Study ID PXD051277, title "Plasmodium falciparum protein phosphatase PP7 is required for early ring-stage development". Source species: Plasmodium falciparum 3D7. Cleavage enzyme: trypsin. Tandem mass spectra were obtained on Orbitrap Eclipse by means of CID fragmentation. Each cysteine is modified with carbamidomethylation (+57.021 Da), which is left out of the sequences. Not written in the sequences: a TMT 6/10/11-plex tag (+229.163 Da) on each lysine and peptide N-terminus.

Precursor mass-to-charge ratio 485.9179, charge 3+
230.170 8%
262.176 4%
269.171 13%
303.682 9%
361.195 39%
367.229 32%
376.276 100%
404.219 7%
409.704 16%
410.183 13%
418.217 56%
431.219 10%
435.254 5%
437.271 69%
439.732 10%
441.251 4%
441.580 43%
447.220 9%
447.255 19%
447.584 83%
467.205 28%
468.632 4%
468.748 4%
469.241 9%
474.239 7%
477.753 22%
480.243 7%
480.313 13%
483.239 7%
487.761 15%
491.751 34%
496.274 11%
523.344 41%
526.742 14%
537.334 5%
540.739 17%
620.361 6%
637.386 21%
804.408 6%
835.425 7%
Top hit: HIGS(ph)DNFK
Confidence: secure, 99%
Mods: phosphorylation on S4; Calculated mass: 1454.7325 Da; Mass error: -0.4 ppm; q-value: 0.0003; Source protein: CRAL/TRIO domain-containing protein, putative (PF3D7_0626400, C6KTA0)
Labelled peaks: {"376.276": "y1", "523.344": "y2", "262.176": "y2++", "637.386": "y3", "367.229": "b1", "480.313": "b2", "537.334": "b3", "269.171": "b3++", "410.183": "b5++", "467.205": "b6++", "540.739": "b7++", "620.361": "y3-NH3", "439.732": "y6-H3PO4++", "496.274": "y7-H3PO4++", "303.682": "b4-H3PO4++", "361.195": "b5-H3PO4++", "835.425": "b6-H3PO4", "418.217": "b6-H3PO4++", "491.751": "b7-H3PO4++", "480.243": "precursor-NH3+++", "230.170": "cleaved tag"}